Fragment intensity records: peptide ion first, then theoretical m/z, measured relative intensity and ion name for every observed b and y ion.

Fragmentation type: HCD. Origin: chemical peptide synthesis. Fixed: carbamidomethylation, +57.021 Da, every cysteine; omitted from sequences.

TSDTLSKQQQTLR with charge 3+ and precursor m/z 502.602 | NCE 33
[175.119,19] = y1+
[189.087,49] = b2+
[288.203,9] = y2+
[304.114,21] = b3+
[387.217,1] = y6++
[389.251,21] = y3+
[405.162,7] = b4+
[451.264,30] = y7++
[494.780,79] = y8++
[517.309,27] = y4+
[551.322,44] = y9++
[601.846,57] = y10++
[645.368,49] = y5+
[659.360,100] = y11++
[702.876,53] = y12++
[773.426,76] = y6+
[901.521,24] = y7+
[988.553,51] = y8+
[1101.637,7] = y9+

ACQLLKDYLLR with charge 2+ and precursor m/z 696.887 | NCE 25
[175.119,31] = y1+
[232.075,39] = b2+
[288.203,9] = y2+
[360.134,61] = b3+
[401.287,8] = y3+
[473.218,65] = b4+
[517.324,6] = y8++
[564.350,76] = y4+
[581.353,59] = y9++
[586.302,37] = b5+
[661.368,50] = y10++
[679.377,85] = y5+
[714.397,2] = b6+
[807.472,100] = y6+
[829.424,55] = b7+
[920.556,81] = y7+
[992.487,6] = b8+
[1033.641,44] = y8+
[1105.571,7] = b9+
[1161.699,33] = y9+
[1218.655,13] = b10+

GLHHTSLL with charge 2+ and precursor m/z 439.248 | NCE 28
[132.102,77] = y1+
[171.113,9] = b2+
[245.186,33] = y2+
[317.159,65] = b6++
[354.195,9] = y6++
[373.701,29] = b7++
[410.737,17] = y7++
[445.231,17] = b4+
[546.278,19] = b5+
[570.325,10] = y5+
[633.310,100] = b6+
[707.383,21] = y6+
[746.394,47] = b7+

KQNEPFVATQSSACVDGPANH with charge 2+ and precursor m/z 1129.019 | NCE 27
[156.077,23] = y1+
[270.120,15] = y2+
[438.210,15] = y4+
[495.231,100] = y5+
[500.246,38] = b4+
[610.258,27] = y6+
[709.326,8] = y7+
[744.367,12] = b6+
[843.436,35] = b7+
[869.357,12] = y8+
[879.399,8] = y17++
[914.473,23] = b8+
[940.394,8] = y9+
[1015.521,8] = b9+
[1027.426,12] = y10+
[1051.484,8] = b20++
[1064.971,8] = y20++
[1114.458,19] = y11+
[1143.579,12] = b10+
[1230.611,4] = b11+
[1242.517,4] = y12+
[1343.564,12] = y13+
[1414.602,12] = y14+

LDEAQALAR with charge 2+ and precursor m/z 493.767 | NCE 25
[175.119,10] = y1+
[229.118,83] = b2+
[246.156,29] = y2+
[279.672,3] = y5++
[315.190,1] = y6++
[358.161,31] = b3+
[359.240,22] = y3+
[379.711,6] = y7++
[429.198,19] = b4+
[430.277,60] = y4+
[437.225,4] = y8++
[557.257,6] = b5+
[558.336,71] = y5+
[628.294,6] = b6+
[629.373,68] = y6+
[741.378,6] = b7+
[758.416,100] = y7+
[812.415,1] = b8+
[873.442,69] = y8+

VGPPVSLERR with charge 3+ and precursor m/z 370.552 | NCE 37
[157.097,15] = b2+
[166.114,6] = y2++
[175.119,81] = y1+
[287.177,2] = y4++
[330.693,14] = y5++
[331.220,15] = y2+
[351.203,2] = b4+
[380.227,20] = y6++
[428.754,100] = y7++
[460.263,3] = y3+
[468.269,2] = b9++
[477.280,11] = y8++
[505.791,19] = y9++
[573.347,5] = y4+
[660.379,22] = y5+
[759.447,11] = y6+
[779.430,4] = b8+
[856.500,18] = y7+

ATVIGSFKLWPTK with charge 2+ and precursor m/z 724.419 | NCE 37
[147.113,33] = y1+
[173.092,44] = b2+
[248.160,28] = y2+
[272.160,15] = b3+
[345.213,100] = y3+
[385.245,4] = b4+
[531.293,59] = y4+
[532.300,26] = y9++
[588.842,15] = y10++
[638.377,6] = y11++
[644.377,26] = y5+
[772.472,15] = y6+
[804.461,11] = b8+
[917.545,15] = b9+
[919.540,9] = y7+
[1006.572,11] = y8+
[1063.594,61] = y9+
[1103.625,4] = b10+
[1176.678,24] = y10+
[1275.746,6] = y11+